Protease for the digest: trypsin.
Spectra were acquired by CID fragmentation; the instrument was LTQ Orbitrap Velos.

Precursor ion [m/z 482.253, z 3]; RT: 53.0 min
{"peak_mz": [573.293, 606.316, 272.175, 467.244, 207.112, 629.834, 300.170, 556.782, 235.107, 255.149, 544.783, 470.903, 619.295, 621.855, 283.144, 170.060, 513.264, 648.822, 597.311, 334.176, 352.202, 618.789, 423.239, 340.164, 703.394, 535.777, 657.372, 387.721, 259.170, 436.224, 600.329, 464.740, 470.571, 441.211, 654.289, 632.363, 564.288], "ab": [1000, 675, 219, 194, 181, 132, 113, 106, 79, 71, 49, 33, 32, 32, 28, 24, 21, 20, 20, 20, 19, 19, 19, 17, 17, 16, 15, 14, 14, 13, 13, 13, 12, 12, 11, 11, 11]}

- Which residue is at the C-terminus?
  That is lysine (K).

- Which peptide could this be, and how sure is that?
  {"WIGENAAADKIEK": "99%"}

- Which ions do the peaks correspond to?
  y4^2 259.17, y5 632.36, y6 703.39, y6^2 352.20, y7^2 387.72, y8^2 423.24, y10^2 544.78, y11^2 573.29, y12^2 629.83, b2 300.17, y10-18^2 535.78, y11-18^2 564.29, b6-17 654.29, a2 272.18

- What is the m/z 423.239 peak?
  m/z 423.239 is due to y8^2, that is, the last 8 residues (AAADKIEK), charge 2+.